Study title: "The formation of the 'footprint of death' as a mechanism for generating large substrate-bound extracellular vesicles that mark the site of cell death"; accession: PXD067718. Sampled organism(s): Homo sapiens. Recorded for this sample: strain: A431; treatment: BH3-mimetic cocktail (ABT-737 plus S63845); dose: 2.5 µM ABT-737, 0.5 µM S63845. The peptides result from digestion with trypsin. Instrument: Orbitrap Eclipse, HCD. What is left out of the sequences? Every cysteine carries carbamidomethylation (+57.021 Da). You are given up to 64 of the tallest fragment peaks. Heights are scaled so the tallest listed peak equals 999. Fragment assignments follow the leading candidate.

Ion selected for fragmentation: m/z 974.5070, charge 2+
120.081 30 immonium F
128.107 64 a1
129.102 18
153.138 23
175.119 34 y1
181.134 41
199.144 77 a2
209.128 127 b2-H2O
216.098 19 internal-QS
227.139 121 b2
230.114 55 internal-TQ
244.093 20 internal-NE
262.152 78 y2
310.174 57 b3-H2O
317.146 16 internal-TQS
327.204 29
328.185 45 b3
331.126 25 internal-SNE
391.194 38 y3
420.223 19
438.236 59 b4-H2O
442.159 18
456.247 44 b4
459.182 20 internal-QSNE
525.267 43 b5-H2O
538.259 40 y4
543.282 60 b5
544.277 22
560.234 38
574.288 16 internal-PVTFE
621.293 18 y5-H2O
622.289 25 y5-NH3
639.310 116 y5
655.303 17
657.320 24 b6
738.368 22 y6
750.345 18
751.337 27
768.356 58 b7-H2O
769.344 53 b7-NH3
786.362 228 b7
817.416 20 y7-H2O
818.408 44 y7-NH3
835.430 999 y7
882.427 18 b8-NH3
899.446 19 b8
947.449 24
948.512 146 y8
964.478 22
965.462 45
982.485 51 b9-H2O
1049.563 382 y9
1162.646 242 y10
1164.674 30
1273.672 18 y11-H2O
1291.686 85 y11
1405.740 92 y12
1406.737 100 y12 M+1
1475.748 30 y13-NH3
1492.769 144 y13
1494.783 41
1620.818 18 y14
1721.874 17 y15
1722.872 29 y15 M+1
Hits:
1) [Acetyl]-LATQSNEITIPVTFESR (70%)
Measured neutral mass: 1946.999 Da